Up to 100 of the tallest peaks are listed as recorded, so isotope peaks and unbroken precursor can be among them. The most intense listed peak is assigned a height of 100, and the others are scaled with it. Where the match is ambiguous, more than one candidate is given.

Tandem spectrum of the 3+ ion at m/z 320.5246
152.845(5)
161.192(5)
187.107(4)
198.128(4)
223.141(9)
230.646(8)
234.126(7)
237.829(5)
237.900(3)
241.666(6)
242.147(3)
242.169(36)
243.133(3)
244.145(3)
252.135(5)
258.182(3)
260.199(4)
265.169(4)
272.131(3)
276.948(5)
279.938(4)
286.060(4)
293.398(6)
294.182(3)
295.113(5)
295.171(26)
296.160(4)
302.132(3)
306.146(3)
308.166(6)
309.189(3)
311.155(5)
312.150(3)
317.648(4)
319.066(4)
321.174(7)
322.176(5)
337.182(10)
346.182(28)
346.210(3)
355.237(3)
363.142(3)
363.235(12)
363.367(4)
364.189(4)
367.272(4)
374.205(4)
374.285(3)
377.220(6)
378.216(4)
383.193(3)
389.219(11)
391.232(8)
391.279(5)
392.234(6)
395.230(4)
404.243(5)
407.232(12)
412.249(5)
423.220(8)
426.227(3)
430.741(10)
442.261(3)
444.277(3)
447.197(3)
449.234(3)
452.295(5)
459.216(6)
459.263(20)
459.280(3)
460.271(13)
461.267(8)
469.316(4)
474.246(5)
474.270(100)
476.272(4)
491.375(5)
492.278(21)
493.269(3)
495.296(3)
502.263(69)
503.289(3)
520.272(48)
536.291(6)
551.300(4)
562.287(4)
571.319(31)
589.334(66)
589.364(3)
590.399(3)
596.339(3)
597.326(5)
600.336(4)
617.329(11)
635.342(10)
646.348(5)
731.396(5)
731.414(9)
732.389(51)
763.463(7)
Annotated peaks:
y2 260.199
y4 461.267
y6^2 309.189
y7 732.389
y8^2 430.741
b4 442.261
b8^2 407.232
y6-NH3 600.336
Peptide: VKDVGSNIK
Estimated probability: 90%
Modifications: none | Chemical formula: C41H74N12O14 | Precursor error: +7.5 ppm | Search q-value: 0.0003 | Taxon: Homo sapiens

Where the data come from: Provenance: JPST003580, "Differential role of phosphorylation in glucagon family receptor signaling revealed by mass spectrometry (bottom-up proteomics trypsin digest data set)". The biological source of the sample is Homo sapiens. Experimental condition: strain: FreeStyle 293-F; material: cells; treatment: GIP (1-42); dose: 1 µM; time: 10 min. Proteolytic enzyme: trypsin.